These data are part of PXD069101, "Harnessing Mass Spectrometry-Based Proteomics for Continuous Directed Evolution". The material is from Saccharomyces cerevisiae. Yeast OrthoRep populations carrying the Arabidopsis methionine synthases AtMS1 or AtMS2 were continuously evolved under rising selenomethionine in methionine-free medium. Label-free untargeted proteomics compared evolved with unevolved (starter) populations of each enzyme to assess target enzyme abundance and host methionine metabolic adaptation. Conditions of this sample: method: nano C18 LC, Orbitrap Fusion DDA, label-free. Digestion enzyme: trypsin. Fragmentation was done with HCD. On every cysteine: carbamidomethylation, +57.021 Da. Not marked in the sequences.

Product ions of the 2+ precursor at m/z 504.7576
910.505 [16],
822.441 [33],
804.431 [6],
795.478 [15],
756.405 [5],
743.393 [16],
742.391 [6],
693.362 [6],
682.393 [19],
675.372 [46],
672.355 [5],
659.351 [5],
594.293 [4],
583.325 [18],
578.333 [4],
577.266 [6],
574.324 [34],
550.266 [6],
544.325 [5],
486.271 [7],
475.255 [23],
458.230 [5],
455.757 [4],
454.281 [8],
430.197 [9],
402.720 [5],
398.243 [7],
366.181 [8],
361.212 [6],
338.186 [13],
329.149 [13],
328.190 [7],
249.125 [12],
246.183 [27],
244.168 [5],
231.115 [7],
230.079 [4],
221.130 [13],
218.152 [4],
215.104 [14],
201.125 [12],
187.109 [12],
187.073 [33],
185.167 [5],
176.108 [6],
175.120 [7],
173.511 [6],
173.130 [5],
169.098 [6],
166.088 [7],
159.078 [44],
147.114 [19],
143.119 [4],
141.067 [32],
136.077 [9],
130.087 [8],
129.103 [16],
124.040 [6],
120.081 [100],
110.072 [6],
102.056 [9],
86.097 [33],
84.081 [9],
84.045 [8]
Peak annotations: 147.114 -> y1 +K; 246.183 -> y2 +V; 361.212 -> y3 +D; 475.255 -> y4 +N; 574.324 -> y5 +V; 675.372 -> y6 +T; 338.186 -> y6 2+; 822.441 -> y7 +F; 187.073 -> b2 +GE; 129.103 -> y1-H2O; 130.087 -> y1-NH3; 458.230 -> y4-NH3; 804.431 -> y7-H2O; 402.720 -> y7-H2O 2+; 159.078 -> a2; 173.130 -> internal-TV-CO; 187.109 -> internal-DV-CO; 201.125 -> internal-TV; 215.104 -> internal-DV; 221.130 -> internal-FT-CO; 230.079 -> internal-ND; 231.115 -> internal-FT-H2O; 249.125 -> internal-FT; 329.149 -> internal-VND; 430.197 -> internal-TVND; 84.045 -> imm E-H2O; 84.081 -> imm K-NH3; 102.056 -> imm E; 120.081 -> imm F
Peptide: GEFTVNDVK
Posterior probability: 0.99
Modifications: none
Chemical formula: C44H69N11O16
Theoretical neutral mass: 1007.4924 Da
Error: +8.2 ppm
Intensity explained: 64%
Backbone bonds with an ion: 7 of 8
Protein match: Imidazole glycerol phosphate synthase hisHF (HIS7, P33734)
Position in protein: 529-537
Precursor neutral mass: 1007.501 Da
Residues the ladder does not order: G1-E2